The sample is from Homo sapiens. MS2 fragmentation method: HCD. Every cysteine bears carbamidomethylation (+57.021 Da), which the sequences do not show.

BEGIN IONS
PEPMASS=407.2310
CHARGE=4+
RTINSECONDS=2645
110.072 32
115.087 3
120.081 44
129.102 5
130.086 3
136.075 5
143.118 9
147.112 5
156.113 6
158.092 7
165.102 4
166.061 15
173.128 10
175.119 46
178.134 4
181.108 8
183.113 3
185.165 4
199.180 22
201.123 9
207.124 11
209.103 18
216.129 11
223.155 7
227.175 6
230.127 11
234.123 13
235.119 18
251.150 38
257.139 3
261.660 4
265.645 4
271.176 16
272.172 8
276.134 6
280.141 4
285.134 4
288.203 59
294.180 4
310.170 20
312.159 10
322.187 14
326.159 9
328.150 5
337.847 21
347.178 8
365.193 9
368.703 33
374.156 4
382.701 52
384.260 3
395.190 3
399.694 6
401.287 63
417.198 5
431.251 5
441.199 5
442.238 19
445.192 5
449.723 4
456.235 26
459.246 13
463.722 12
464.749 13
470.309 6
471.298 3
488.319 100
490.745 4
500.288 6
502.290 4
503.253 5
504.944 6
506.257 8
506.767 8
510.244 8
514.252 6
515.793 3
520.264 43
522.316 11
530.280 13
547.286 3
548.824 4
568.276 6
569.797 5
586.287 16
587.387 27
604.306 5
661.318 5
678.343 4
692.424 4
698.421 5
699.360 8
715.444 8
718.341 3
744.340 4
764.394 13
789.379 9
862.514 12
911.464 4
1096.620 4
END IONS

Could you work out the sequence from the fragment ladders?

The uncharged mass of the precursor at m/z 407.2310 (4+) is 1624.895 Da.

y series, C-terminal end first, starting from the mass of water plus a proton (19.018):
y1 175.119: +156.101 = R
y2 288.203: +113.084 = L/I
y3 401.287: +113.084 = L/I
y4 488.319: +87.032 = S
y5 587.387: +99.068 = V
y6 715.444: +128.057 = Q
y7 862.514: +147.070 = F
y9 1096.620: +234.106 = a gap that could be A + Y, or F + S, or H + P
MH+ - last y ion: 529.28 = a stretch that the mass alone does not identify

b-ion series, N-terminus onward, starting at 1.007 (a proton):
b2 251.150: +250.143 = a gap that could be H + L/I
b3 322.187: +71.037 = A
b4 459.246: +137.059 = H
b5 530.280: +71.034 = A
b7 764.394: +234.114 = a gap that could be A + Y, or F + S, or H + P
b8 911.464: +147.070 = F

Putting the steps together: [250.143]AHA[234.114]FQVSLLR. This is not a full sequence. Each L may be isoleucine.

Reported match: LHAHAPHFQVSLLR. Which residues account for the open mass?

The gap of 250.143 is LH, calculated 250.143.
The gap of 234.114 is PH, calculated 234.112.
The whole peptide comes to 1624.895 Da, against 1624.895 measured.

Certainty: very high
Fragment matches: 110.072 (imm H), 120.081 (imm F), 158.092 (y1-NH3+), 173.128 (SL-CO internal), 175.119 (y1+), 181.108 (HA-CO internal), 183.113 (SL-H2O internal), 199.180 (LL-CO internal), 201.123 (SL internal), 207.124 (PH-CO internal), 209.103 (HA internal), 223.155 (a2+), 227.175 (LL internal), 230.127 (b4++), 235.119 (PH internal), 251.150 (b2+), 257.139 (HF-CO internal), 265.645 (b5++), 271.176 (y2-NH3+), 276.134 (FQ internal), 280.141 (AHA internal), 285.134 (HF internal), 288.203 (y2+), 322.187 (b3+), 347.178 (b9+++), 382.701 (b7++), 384.260 (y3-NH3+), 401.287 (y3+), 417.198 (HAHA internal), 431.251 (a4+), 456.235 (b8++), 459.246 (b4+), 470.309 (y4-H2O+), 488.319 (y4+), 500.288 (y8++), 502.290 (a5+), 504.944 (y13+++), 510.244 (PHFQ internal), 520.264 (b9++), 530.280 (b5+), 569.797 (b10++), 587.387 (y5+), 604.306 (b11-H2O++), 698.421 (y6-NH3+), 715.444 (y6+), 764.394 (b7+), 862.514 (y7+), 911.464 (b8+), 1096.620 (y9+)